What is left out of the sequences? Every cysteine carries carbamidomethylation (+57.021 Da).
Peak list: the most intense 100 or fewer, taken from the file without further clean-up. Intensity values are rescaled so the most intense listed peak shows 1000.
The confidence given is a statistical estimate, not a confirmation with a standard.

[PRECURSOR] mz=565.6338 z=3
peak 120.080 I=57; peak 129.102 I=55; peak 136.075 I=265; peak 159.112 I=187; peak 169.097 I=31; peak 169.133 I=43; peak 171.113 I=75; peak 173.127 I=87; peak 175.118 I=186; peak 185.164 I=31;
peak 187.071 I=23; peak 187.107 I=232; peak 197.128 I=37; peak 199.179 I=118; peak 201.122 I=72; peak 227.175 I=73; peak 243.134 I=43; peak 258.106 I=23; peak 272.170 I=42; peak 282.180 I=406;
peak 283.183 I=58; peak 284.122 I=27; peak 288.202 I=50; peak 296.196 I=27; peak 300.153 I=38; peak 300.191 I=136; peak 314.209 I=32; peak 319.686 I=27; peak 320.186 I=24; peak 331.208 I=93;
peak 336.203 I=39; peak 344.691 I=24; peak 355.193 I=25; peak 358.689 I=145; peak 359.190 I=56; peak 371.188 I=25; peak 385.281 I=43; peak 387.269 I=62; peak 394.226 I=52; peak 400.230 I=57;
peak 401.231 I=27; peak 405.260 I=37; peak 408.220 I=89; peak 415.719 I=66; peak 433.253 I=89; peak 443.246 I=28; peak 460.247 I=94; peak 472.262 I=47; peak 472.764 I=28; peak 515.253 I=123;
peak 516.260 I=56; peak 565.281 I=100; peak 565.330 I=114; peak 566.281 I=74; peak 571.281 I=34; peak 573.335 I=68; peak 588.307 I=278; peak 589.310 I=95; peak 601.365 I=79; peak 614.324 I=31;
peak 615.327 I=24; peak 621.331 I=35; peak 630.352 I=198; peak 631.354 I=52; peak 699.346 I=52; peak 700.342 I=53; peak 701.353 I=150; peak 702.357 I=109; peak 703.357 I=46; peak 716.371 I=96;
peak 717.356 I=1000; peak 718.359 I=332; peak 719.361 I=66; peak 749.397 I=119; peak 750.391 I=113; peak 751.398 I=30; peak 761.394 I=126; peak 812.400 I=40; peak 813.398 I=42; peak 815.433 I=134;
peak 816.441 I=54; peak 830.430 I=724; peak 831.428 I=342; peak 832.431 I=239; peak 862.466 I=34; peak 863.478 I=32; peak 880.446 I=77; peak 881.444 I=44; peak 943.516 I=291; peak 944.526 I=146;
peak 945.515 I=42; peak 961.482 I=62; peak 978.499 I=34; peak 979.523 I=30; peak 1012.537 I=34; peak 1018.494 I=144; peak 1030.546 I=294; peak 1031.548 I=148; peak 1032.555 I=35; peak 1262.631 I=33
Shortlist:
1) PVVHPGEVYSGGEVLR, 99%
Modifications: none
Monoisotopic mass: 1693.8788 Da
Matched intensity: 20%
Source protein: Warthog protein 1 (wrt-1, Q94128)
Residues: 145-160
Residues the ladder does not order: P1-V2, P5-E7, G12-E13
Fragment matches: Y immonium at 136.075 | a2 at 169.133 | y1 at 175.118 | b2 at 197.128 | internal-PGE at 284.122 | y2 at 288.202 | b3 at 296.196 | internal-VVH at 336.203 | b7 2+ at 358.689 | b7 2+ isotope at 359.190 | y3 at 387.269 | a4 at 405.260 | b8 2+ at 408.220 | b4 at 433.253 | y5 at 573.335 | y6 at 630.352 | y6 isotope at 631.354 | y13 2+ at 700.342 | b7 at 716.371 | b8 at 815.433 | b8 isotope at 816.441 | y8 at 880.446 | y8 isotope at 881.444 | b9 at 978.499 | y9 at 979.523 | y12 at 1262.631

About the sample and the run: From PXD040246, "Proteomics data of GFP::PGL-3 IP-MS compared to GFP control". This sample is of Caenorhabditis elegans origin. Peptides were generated by digestion with trypsin. MS/MS on Orbitrap Exploris 480, fragmentation by HCD.